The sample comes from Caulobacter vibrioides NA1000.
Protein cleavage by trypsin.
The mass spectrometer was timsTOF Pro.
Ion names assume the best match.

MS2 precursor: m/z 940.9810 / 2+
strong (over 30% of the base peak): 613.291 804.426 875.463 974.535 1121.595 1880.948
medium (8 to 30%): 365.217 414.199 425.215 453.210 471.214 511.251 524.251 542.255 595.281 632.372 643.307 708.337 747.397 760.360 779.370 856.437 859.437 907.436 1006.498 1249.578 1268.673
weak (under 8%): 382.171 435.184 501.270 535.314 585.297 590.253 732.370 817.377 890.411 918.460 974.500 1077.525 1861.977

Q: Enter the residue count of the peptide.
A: The peptide is 20 residues long.

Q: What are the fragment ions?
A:
- 365.217: y(3)
- 535.314: y(5)
- 632.372: y(6)
- 747.397: y(7)
- 804.426: y(8)
- 875.463: y(9)
- 974.535: y(10)
- 1121.595: y(11)
- 1268.673: y(12)
- 471.214: b(6)
- 542.255: b(7)
- 613.291: b(8)
- 760.360: b(9)
- 907.436: b(10)
- 1006.498: b(11)
- 1077.525: b(12)
- 1249.578: b(14)
- 453.210: b(6)-H2O
- 524.251: b(7)-H2O
- 595.281: b(8)-H2O
- 585.297: a(8)
- 732.370: a(9)
- 1880.948: p

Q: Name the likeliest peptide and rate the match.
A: GLGAGDAAFFVAGDPAVFAK [confident]

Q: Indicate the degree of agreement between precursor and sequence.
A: m/z (calc) = 940.9807; error = +0.3 ppm.

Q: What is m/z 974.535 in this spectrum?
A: The peak at m/z 974.535 belongs to y(10), i.e. the last 10 residues (VAGDPAVFAK), charge 1+.